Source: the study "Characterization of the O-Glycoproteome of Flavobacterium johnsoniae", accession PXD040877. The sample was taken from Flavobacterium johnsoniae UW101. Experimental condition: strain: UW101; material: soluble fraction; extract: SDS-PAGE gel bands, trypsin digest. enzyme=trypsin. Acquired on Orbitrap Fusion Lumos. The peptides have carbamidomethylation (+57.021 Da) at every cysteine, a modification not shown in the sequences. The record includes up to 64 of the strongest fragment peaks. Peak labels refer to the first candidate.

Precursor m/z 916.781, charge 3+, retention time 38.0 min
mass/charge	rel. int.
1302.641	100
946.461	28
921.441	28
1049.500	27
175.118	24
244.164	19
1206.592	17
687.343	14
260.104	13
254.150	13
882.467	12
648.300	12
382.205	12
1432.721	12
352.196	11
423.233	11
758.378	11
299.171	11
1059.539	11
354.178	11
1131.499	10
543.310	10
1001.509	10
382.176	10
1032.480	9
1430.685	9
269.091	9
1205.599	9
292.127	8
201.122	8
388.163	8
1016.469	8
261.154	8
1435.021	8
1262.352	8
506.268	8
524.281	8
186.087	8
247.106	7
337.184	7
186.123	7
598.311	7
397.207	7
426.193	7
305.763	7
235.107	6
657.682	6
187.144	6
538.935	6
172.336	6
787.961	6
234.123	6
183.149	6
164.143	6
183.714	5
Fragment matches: y11 at 1302.64; b9 at 946.46; y7 at 921.44; y8 at 1049.50; y1 at 175.12; y5 at 687.34; MQ internal at 260.10; PGV internal at 254.15; b9-CH4SO at 882.47; b6 at 648.30; QPGV internal at 382.21; y3 at 423.23; y6 at 758.38; IGQ internal at 299.17; b10 at 1059.54; QQP internal at 354.18; y8-NH3 at 1032.48; y10 at 1205.60; QY internal at 292.13; MQQ internal at 388.16; y4-H2O at 506.27; y4 at 524.28; GQ internal at 186.09; YA internal at 235.11
Suggested sequence: AM(ox)SDKVIGQIMQQPGVQYAYTTFR
Match confidence: 0.99
Lower-ranked matches: none
Monoisotopic mass: 2747.3411 Da
Matched intensity: 61%
Bond coverage: 12 of 23
Organism: Flavobacterium johnsoniae
Stretches of unproven order: A1-V6, I7-Q9, M11-Q13, G15-V16, T22-F23